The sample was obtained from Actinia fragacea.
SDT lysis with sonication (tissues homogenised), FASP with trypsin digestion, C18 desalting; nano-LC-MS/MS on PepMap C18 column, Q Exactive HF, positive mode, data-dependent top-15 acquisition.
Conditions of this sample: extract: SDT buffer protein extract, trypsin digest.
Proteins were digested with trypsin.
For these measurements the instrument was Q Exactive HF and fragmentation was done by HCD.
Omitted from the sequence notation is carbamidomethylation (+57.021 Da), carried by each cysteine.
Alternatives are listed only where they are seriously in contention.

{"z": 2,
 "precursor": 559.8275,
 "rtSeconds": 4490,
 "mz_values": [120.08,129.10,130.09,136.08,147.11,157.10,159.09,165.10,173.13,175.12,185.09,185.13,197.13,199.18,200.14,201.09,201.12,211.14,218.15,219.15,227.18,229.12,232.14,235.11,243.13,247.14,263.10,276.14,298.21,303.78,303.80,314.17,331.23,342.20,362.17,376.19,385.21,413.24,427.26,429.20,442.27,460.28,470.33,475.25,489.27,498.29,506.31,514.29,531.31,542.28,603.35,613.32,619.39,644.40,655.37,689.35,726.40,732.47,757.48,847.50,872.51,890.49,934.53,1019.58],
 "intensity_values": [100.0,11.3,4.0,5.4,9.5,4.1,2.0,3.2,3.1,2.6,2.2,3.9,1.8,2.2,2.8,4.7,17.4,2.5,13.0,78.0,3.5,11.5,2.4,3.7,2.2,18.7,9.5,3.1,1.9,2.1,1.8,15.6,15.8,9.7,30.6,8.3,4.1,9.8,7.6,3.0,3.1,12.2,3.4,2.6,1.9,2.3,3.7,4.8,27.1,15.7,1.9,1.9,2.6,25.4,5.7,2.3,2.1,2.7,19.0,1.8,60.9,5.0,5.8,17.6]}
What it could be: {"VFDLLAELAK": "99%"}
Molecular formula: C53H87N11O15
Calculated monoisotopic mass: 1117.6383 Da
Error: +1.9 ppm
Matched intensity: 86%
Backbone bonds with an ion: 9 of 9
Protein match: Rap1 GTPase-GDP dissociation stimulator 1-like isoform X1 (LOC116288099, A0A6P8HDP8)
Order taken from the database: none
Peaks accounted for:
imm(F): 120.08
a2: 219.15
y8: 872.51
b3: 362.17
y5: 531.31
y6: 644.40
y7: 757.48
b2: 247.14
y9: 1019.58
y2-NH3: 201.12
y3: 331.23
internal LAE: 314.17
y2: 218.15
y4: 460.28
internal DL: 229.12
y1-H2O: 129.10
internal DLLA: 413.24
internal DLL: 342.20
y1: 147.11
internal FD: 263.10
internal FDL: 376.19
internal LLAE: 427.26
y5-NH3: 514.29
internal AE: 201.09
internal AELA: 385.21
y1-NH3: 130.09
internal LA: 185.13
internal FD-CO: 235.11
internal LL: 227.18
y4-H2O: 442.27
y2-H2O: 200.14
b4: 475.25
internal LL-CO: 199.18
internal EL: 243.13
internal LLA: 298.21
internal FDLL: 489.27